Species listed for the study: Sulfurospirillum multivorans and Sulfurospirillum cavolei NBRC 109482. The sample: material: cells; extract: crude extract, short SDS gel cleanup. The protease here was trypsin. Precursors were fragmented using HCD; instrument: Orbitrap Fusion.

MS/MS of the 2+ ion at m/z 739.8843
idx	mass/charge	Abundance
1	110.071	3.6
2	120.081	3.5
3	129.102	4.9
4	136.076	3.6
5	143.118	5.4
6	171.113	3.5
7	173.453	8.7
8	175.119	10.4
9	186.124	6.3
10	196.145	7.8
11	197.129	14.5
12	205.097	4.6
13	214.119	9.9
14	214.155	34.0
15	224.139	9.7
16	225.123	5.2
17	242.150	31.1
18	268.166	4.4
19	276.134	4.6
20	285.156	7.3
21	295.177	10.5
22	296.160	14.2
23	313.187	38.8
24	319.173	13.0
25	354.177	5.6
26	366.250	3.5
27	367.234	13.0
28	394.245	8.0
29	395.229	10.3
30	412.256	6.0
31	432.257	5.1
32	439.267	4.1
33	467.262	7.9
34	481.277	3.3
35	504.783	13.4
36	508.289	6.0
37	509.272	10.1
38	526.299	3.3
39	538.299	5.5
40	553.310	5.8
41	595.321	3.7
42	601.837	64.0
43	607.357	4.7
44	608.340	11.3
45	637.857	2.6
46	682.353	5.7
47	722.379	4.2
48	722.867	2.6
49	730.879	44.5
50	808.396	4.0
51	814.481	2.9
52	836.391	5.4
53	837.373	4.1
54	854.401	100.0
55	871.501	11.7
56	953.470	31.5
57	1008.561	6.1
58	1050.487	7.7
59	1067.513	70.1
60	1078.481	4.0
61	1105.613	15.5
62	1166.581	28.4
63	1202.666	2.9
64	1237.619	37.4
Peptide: QLAVNVN(deam)GSYIGSR (confidence 95%)
Modified residues: deamidation on N7; Elemental formula: C63H103N19O22; Explained intensity: 72%; Cleavages seen: 10 of 13; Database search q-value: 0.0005; Observed mass: 1477.754 Da
Assigned peaks:
136.076,immonium Y
143.118,int. AV-CO
171.113,int. AV
175.119,y1
186.124,int. VN-CO
214.119,int. VN
214.155,a2
224.139,b2-H2O
225.123,b2-NH3
242.150,b2
285.156,int. AVN
295.177,b3-H2O
296.160,b3-NH3
313.187,b3
319.173,y3
394.245,b4-H2O
395.229,b4-NH3
412.256,b4
432.257,y4
508.289,b5-H2O
509.272,b5-NH3
526.299,b5
595.321,y5
607.357,b6-H2O
608.340,b6-NH3
682.353,y6
722.379,b7-H2O
730.879,p-H2O++
836.391,y8-H2O
837.373,y8-NH3
854.401,y8
953.470,y9
1050.487,y10-NH3
1067.513,y10
1166.581,y11
1237.619,y12